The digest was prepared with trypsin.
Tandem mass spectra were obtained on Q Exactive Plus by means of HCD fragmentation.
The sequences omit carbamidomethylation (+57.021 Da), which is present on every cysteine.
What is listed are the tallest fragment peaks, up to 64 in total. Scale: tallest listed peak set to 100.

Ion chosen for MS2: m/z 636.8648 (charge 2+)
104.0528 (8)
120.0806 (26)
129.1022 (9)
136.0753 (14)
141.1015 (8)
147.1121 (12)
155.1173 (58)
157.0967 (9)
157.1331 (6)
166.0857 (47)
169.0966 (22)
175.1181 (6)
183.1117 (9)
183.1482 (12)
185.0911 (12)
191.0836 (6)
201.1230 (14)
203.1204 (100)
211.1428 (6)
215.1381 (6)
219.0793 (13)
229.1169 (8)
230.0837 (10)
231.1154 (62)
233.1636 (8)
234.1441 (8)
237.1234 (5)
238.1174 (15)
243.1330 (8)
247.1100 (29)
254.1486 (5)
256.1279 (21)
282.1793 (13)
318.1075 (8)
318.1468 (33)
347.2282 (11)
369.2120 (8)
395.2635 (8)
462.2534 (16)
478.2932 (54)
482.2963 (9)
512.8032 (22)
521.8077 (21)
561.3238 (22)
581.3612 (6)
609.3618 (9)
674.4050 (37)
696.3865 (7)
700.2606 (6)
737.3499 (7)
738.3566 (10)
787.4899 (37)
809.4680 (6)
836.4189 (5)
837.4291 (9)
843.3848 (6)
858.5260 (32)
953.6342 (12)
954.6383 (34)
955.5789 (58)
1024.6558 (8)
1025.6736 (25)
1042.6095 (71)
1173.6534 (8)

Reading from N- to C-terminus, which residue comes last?
Lysine (K).

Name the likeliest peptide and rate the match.
VMSPALLVDLSK, almost certain, 99%

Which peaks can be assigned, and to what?
203.1204 is a2, 1042.6095 is y10, 231.1154 is b2, 955.5789 is y9, 478.2932 is y9++, 787.4899 is y7, 674.4050 is y6, 318.1468 is b3, 858.5260 is y8, 512.8032 is y10-H2O++, 169.0966 is internal PA, 561.3238 is y5, 256.1279 is internal SPA, 521.8077 is y10++, 462.2534 is y4, 238.1174 is internal SPA-H2O, 201.1230 is internal LS, 282.1793 is internal PAL, 219.0793 is internal MS, 147.1121 is y1, 185.0911 is internal SP, 347.2282 is y3, 129.1022 is y1-H2O, 157.0967 is internal SP-CO, 609.3618 is internal PALLVD, 183.1117 is internal LS-H2O, 1173.6534 is y11, 369.2120 is internal SPAL, 141.1015 is internal PA-CO, 104.0528 is immonium M, 234.1441 is y2, 395.2635 is internal PALL, 229.1169 is internal DL, 191.0836 is internal MS-CO

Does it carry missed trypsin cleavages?
There are none.

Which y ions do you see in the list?
y1, y2, y3, y4, y5, y6, y7, y8, y9, y10 and y11.